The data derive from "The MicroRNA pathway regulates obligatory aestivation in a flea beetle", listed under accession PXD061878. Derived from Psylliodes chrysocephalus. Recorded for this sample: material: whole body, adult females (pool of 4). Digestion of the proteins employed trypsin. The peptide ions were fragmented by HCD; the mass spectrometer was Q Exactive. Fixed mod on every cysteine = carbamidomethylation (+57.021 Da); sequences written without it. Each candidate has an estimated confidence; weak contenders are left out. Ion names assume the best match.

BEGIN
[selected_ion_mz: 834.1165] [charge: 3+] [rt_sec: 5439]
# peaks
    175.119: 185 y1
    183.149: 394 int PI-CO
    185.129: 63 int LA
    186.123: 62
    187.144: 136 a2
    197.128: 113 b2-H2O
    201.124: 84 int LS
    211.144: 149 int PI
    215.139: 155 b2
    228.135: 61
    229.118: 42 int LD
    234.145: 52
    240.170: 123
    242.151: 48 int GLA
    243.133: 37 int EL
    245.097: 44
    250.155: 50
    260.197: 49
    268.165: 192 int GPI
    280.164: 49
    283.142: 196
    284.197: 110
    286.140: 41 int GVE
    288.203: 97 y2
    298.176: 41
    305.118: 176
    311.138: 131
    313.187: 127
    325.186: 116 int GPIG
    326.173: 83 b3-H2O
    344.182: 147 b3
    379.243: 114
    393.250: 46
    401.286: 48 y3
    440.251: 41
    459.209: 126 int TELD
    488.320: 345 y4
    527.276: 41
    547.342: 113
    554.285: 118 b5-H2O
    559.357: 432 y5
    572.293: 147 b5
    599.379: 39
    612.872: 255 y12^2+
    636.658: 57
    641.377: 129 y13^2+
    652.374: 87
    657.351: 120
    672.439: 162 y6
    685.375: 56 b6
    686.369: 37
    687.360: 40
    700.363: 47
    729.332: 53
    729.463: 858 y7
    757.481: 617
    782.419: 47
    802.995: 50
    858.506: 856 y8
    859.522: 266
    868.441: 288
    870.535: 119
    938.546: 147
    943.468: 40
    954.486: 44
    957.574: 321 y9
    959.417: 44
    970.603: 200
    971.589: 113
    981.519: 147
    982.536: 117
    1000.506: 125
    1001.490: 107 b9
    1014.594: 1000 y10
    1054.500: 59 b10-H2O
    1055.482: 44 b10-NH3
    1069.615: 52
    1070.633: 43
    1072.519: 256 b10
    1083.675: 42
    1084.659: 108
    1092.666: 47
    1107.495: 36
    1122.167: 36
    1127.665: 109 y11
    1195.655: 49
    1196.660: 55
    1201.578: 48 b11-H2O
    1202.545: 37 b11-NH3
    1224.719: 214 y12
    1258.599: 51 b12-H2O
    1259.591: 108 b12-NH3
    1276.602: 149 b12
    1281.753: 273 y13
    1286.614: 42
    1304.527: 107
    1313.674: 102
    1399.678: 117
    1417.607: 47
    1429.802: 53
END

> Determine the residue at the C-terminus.
Arginine (R).

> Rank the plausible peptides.
LTELDLSDNAFGPIGVEGLASLLR, firm